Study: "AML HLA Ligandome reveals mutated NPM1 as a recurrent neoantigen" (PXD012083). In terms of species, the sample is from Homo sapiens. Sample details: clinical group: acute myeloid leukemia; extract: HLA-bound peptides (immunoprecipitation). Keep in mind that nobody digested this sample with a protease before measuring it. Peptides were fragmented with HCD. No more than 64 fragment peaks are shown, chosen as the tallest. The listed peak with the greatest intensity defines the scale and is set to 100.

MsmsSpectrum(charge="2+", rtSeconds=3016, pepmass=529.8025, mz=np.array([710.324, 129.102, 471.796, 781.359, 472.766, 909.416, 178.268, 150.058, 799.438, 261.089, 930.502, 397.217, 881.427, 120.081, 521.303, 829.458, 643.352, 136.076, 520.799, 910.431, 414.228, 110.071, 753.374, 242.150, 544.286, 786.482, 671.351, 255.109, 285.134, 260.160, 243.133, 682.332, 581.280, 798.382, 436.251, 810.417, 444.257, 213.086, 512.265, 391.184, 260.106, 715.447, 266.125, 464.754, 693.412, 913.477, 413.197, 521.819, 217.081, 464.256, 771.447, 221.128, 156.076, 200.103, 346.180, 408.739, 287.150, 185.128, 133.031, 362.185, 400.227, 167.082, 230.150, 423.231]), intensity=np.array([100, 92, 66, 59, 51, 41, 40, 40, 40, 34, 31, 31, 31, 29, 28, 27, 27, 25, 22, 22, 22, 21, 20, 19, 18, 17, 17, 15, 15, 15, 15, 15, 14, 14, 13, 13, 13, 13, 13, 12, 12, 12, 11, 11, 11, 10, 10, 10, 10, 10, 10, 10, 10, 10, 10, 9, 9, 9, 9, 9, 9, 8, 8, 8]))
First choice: KTSVVFHQL [99%]
Molecular formula: C49H79N13O13; Matched intensity: 27%; Bonds covered: 7 of 8; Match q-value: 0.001; From protein: DNA-directed RNA polymerase I subunit RPA12 (POLR1H, Q9P1U0)
Fragment annotation:
- 260.160: y2
- 397.217: y3
- 544.286: y4
- 643.352: y5
- 829.458: y7
- 930.502: y8
- 230.150: b2
- 799.438: b7
- 400.227: b7^2
- 464.256: b8^2
- 242.150: y2-H2O
- 243.133: y2-NH3
- 913.477: y8-NH3
- 771.447: a7
- 520.799: precursor-H2O^2
- 110.071: immonium H
- 120.081: immonium F
- 464.754: b8^2 M+1
- 521.303: precursor-H2O^2 M+1